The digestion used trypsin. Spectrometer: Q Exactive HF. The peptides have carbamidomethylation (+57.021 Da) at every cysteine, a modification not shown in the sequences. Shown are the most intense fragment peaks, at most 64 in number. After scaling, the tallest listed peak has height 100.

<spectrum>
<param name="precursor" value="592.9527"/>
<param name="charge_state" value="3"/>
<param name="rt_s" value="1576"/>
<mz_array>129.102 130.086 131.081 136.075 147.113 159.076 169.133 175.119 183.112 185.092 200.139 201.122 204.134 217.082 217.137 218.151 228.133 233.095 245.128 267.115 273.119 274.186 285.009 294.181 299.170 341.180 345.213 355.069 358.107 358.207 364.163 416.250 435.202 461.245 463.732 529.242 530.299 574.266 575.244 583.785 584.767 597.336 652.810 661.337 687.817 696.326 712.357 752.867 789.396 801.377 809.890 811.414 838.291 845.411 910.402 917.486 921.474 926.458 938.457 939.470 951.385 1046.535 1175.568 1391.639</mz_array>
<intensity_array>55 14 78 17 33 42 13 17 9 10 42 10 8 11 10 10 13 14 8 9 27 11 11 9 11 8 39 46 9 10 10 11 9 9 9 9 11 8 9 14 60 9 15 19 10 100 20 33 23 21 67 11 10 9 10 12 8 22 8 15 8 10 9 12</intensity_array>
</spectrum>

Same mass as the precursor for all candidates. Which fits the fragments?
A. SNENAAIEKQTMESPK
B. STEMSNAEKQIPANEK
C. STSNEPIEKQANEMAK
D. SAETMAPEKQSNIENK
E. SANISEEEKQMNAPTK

SANISEEEKQMNAPTK, listed as E. Matched b and y ions by option: 2 for A, 2 for B, 3 for C, 5 for D and 16 for E.

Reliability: 0.99
Peaks accounted for:
147.113: y1
345.213: y3
416.250: y4
661.337: y6
789.396: y7
917.486: y8
1046.535: y9
1175.568: y10
652.810: y11++
1391.639: y12
696.326: y12++
752.867: y13++
809.890: y14++
845.411: y15++
159.076: b2
273.119: b3
129.102: y1-H2O
130.086: y1-NH3
687.817: y12-NH3++
801.377: y14-NH3++
131.081: a2
183.112: internal IS-H2O
200.139: internal NI-CO
201.122: internal IS
217.082: internal SE
228.133: internal NI
299.170: internal ANI